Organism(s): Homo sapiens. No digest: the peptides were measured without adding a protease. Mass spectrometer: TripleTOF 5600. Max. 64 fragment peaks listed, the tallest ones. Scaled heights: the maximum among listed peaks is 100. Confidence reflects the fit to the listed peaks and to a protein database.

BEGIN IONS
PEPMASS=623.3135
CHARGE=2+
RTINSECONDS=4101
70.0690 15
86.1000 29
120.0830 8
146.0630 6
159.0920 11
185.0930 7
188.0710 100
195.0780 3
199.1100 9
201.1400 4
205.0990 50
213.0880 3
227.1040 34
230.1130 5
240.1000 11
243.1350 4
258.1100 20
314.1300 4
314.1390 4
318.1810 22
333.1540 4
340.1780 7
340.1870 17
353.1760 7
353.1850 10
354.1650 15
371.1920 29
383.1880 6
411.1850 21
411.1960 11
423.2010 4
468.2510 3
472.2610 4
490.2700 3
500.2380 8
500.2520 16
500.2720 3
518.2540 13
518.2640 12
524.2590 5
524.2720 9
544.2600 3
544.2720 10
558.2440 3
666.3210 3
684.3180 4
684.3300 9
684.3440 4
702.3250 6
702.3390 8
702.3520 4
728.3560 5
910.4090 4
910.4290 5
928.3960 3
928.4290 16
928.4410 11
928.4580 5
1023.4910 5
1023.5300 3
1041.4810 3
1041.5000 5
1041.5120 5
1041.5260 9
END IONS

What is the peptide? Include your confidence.
QELFPSPELW
Estimated probability: 0.99

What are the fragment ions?
205.0990 y1, 318.1810 y2, 544.2720 y4, 728.3560 y6, 258.1100 b2, 371.1920 b3, 518.2640 b4, 702.3520 b6, 928.4410 b8, 1041.5260 b9, 240.1000 b2-H2O, 353.1850 b3-H2O, 354.1650 b3-NH3, 500.2520 b4-H2O, 684.3300 b6-H2O, 910.4290 b8-H2O, 1023.5300 b9-H2O, 230.1130 a2, 490.2700 a4, 340.1870 internal-PEL, 411.1850 internal-PSPE, 524.2720 internal-PSPEL, 120.0830 imm(F), 159.0920 imm(W)

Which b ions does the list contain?
b2, b3, b4, b6, b8 and b9.

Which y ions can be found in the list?
y1, y2, y4 and y6.

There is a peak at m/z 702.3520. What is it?
m/z 702.3520 is due to b6, that is, the first 6 residues (QELFPS), charge 1+.

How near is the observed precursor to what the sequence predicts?
+3.8 ppm, based on a calculated m/z of 623.3111.